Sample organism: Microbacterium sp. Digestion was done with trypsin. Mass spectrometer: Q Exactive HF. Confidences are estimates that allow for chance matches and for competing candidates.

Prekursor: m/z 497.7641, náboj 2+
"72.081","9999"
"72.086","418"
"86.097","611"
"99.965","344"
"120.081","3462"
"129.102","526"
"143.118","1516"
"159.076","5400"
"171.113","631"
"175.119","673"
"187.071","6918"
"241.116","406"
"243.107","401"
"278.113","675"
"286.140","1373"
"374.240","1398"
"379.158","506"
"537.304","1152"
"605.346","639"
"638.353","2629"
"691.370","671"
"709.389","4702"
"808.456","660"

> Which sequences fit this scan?
DAVATYNLK (secure)

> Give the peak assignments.
72.081 imm(V) | 86.097 imm(L/I) | 129.102 y1-H2O | 143.118 internal-AV-CO | 159.076 a2 | 171.113 internal-AV | 187.071 b2 | 278.113 internal-YN | 286.140 b3 | 374.240 y3 | 537.304 y4 | 638.353 y5 | 709.389 y6 | 808.456 y7

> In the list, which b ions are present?
b2 and b3.

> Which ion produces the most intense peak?
m/z 72.081: imm(V), the immonium ion of valine.